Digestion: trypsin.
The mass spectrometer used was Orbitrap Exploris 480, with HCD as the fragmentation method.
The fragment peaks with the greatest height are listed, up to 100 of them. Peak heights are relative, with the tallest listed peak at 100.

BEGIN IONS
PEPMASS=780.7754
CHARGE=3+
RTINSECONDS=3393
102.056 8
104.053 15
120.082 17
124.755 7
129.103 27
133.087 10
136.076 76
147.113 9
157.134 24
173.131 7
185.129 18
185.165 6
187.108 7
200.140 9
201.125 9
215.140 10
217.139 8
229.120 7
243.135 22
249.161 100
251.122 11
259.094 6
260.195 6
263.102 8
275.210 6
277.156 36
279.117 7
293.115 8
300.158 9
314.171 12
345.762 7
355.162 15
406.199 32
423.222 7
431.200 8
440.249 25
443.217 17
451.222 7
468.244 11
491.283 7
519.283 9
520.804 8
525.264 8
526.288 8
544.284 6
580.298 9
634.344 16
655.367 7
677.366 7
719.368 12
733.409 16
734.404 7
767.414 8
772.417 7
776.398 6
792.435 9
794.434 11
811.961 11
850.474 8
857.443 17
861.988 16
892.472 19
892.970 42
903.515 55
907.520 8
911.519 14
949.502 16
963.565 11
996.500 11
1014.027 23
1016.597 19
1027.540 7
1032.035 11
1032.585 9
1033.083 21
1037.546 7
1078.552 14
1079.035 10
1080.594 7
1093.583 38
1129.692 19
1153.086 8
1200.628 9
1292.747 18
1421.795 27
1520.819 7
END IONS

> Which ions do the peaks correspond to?
102.056 = imm. E, 129.103 = y1-H2O, 136.076 = imm. Y, 147.113 = y1, 249.161 = a2, 275.210 = y2, 277.156 = b2, 406.199 = b3, 519.283 = b4, 634.344 = y5, 733.409 = y6, 861.988 = y15^2+, 903.515 = y8, 911.519 = y16^2+, 1016.597 = y9, 1032.585 = y18^2+, 1033.083 = y18^2+ M+1, 1080.594 = y19-NH3^2+, 1129.692 = y10, 1292.747 = y11, 1421.795 = y12

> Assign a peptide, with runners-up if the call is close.
1) YIELVTTVEYLIGLVTEEKK (very high, 99%)

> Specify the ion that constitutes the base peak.
Identity of m/z 249.161: a2 - the first 2 residues (YI), charge 1+, minus CO.

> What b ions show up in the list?
b2, b3 and b4.